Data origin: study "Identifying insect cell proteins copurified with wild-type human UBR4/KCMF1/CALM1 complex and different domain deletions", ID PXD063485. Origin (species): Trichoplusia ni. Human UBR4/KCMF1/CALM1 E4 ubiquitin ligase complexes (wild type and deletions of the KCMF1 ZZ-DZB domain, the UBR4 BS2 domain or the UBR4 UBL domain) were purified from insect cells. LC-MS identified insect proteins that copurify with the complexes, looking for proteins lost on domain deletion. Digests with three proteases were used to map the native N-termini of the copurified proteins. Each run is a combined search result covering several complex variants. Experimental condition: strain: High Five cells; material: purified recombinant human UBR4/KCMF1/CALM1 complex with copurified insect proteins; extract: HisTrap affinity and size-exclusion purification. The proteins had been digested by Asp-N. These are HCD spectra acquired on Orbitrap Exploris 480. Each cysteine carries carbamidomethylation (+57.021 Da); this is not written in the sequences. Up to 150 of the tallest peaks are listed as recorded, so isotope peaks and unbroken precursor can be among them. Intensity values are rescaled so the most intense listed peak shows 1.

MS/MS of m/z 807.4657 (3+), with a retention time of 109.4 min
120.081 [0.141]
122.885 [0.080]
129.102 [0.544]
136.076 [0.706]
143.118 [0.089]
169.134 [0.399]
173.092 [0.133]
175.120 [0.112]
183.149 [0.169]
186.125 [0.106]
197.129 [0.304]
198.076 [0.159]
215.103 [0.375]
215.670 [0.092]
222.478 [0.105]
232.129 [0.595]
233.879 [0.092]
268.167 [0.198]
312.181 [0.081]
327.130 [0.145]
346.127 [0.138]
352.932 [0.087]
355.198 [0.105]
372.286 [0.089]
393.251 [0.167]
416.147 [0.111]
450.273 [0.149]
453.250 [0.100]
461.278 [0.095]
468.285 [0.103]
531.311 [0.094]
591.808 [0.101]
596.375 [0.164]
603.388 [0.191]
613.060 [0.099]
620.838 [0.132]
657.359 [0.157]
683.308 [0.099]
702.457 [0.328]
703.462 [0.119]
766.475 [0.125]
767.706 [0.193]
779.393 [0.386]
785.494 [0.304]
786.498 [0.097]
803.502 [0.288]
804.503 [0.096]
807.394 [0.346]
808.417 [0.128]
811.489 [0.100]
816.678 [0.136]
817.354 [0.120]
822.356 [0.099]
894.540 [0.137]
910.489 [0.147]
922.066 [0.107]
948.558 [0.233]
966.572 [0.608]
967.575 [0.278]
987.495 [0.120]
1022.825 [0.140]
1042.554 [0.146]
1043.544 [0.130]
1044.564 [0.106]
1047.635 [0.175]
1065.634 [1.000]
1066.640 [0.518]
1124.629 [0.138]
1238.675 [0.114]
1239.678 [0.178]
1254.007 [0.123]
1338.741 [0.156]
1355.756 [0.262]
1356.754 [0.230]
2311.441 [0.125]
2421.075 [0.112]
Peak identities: y2 232.129, y13 1355.756, b5 603.388, b6 702.457, b7 803.502, b8 966.572, b9 1065.634, y2-NH3 215.103, y13-NH3 1338.741, b3-H2O++ 186.125, b7-H2O 785.494, b7-H2O++ 393.251, b8-H2O 948.558, b9-H2O 1047.635, internal-VP-CO 169.134, internal-VP 197.129, internal-PVA 268.167, internal-PVAS 355.198, internal-FTLV 461.278, internal-PVASI 468.285, internal-PVASIK 596.375, imm(F) 120.081, imm(Y) 136.076, b6 iso1 703.462, b7-H2O iso1 786.498, b7 iso1 804.503, b8 iso1 967.575, b9 iso1 1066.640, y13 iso1 1356.754
Top hit: KLFTLVTYVPVASIKGLQTENV, good, 90%
Theoretical neutral mass: 2419.3726 Da; Error: +1.1 ppm; Cleavages seen: 6 of 21; Protein: Large ribosomal subunit protein eL31 (LOC113508400, A0A7E5X1Y5); Precursor neutral mass: 2419.375 Da